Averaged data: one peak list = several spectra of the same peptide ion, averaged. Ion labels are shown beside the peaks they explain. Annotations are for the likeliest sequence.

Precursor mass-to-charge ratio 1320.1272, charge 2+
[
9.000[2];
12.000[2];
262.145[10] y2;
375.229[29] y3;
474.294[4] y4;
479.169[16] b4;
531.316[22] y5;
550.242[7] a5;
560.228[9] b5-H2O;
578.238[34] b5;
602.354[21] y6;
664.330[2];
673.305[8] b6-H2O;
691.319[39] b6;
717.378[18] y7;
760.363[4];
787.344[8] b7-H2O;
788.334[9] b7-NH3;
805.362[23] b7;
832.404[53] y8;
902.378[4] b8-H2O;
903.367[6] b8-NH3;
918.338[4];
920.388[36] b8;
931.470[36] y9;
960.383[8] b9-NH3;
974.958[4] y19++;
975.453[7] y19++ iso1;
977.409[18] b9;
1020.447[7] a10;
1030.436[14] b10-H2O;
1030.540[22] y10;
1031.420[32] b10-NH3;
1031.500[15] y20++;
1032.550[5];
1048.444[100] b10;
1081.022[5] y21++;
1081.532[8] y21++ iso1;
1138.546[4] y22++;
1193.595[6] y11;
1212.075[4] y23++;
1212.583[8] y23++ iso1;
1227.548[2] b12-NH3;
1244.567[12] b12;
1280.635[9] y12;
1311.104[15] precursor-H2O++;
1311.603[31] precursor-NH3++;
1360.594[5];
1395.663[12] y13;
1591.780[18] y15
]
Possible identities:
- SEFDVLNDGAPVDSYVVDDAGVLSR, very strong, 99%
Mods: none | Bonds covered: 21 of 24

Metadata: The material is from Zea mays. The experiment used CID for fragmentation.